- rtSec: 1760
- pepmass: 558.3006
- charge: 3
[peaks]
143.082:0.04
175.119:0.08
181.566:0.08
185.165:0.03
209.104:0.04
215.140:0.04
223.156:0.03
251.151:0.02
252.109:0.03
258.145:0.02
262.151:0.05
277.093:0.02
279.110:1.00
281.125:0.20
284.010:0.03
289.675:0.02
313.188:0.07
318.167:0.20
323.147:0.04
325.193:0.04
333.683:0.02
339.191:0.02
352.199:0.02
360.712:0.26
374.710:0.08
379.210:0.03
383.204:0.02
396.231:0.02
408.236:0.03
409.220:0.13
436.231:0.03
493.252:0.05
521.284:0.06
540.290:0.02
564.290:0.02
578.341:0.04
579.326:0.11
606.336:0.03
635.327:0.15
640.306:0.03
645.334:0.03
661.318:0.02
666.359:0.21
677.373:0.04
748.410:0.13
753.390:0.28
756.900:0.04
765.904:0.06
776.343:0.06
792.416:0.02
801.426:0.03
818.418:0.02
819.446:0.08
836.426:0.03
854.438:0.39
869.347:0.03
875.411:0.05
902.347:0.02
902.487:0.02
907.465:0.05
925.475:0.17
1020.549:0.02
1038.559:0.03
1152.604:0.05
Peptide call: AAK(+42.01)AHNIATSSK(+42.01)FSR (90%)
Modifications: acetylation on K3 and acetylation on K12
Chemical formula: C72H117N23O23
Calculated monoisotopic mass: 1671.8693 Da
Precursor mass error: +6.4 ppm
Intensity explained: 56%
Cleavages seen: 14 of 14
Neutral mass: 1671.880 Da
Fragment ions: {"854.438": "y7", "753.390": "y6", "666.359": "y5", "318.167": "b6++", "925.475": "y8", "635.327": "b6", "748.410": "b7", "409.220": "y3", "579.326": "y4", "374.710": "b7++", "175.119": "y1", "819.446": "b8", "313.188": "b3", "765.904": "y13++", "521.284": "b5", "1152.604": "y10", "907.465": "y8-H2O", "493.252": "internal-K(+42.01)AHN", "262.151": "y2", "143.082": "b2", "756.900": "y13-H2O++", "209.104": "internal-AH", "323.147": "internal-AHN", "436.231": "internal-AHNI", "252.109": "internal-HN", "801.426": "y14++", "1038.559": "y9", "836.426": "y7-H2O", "645.334": "y11++", "379.210": "internal-K(+42.01)AH", "902.487": "b9-H2O", "258.145": "internal-SK(+42.01)", "333.683": "y5++", "792.416": "y14-H2O++", "1020.549": "y9-H2O"}

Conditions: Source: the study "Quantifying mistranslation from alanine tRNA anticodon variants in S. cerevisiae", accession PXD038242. The sample was obtained from Saccharomyces cerevisiae. The sample: material: cells; medium: medium lacking leucine and uracil. Digestion enzyme: trypsin. For these measurements the instrument was Orbitrap Eclipse and fragmentation was done by HCD.